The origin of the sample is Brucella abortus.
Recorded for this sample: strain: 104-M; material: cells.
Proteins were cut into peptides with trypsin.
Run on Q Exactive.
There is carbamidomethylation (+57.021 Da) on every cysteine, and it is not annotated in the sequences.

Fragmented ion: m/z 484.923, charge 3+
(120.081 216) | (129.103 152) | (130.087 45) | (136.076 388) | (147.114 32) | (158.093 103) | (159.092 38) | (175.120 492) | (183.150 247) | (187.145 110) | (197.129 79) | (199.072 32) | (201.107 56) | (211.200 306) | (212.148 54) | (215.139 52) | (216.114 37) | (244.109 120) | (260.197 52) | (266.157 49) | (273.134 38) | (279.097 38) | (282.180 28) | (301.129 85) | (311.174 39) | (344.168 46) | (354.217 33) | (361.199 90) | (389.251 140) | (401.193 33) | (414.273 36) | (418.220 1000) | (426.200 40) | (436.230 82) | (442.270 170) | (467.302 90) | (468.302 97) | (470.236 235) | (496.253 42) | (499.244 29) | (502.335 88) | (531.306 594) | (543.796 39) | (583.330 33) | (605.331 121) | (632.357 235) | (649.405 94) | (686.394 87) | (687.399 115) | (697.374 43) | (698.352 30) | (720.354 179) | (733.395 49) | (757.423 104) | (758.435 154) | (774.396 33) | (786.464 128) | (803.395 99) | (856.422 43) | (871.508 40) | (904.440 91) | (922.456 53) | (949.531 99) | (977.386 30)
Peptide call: KAEIYDTTIGWR 99%
PTMs: none
Share of listed intensity explained: 57%
Bonds covered: 8 of 11
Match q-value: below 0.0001
Protein match: Thiolase (pcaF, Q2YKP8)
Location: 137-148
Organism: Brucella abortus
Stretches of unproven order: K1-I4
Peaks accounted for:
| m/z | ion |
|---|---|
| 136.076 | immonium Y |
| 158.093 | y1-NH3 |
| 159.092 | immonium W |
| 175.120 | y1 |
| 187.145 | internal TI-CO |
| 197.129 | internal TI-H2O |
| 215.139 | internal TI |
| 216.114 | internal GW-CO |
| 244.109 | internal GW |
| 266.157 | y4++ |
| 279.097 | internal YD |
| 311.174 | b3-H2O |
| 344.168 | y2-NH3 |
| 361.199 | y2 |
| 401.193 | y3-NH3 |
| 414.273 | a4 |
| 418.220 | y3 |
| 442.270 | b4 |
| 531.306 | y4 |
| 605.331 | b5 |
| 632.357 | y5 |
| 720.354 | b6 |
| 733.395 | y6 |
| 803.395 | b7-H2O |
| 904.440 | b8-H2O |
| 922.456 | b8 |
Probably co-isolated: RPSEIDGVHYHFITIR (4+, m/z 485.76): y3 389.251, b4 470.236, y4 502.335, y5 649.405, b6 698.352, y6 786.464, y7 949.531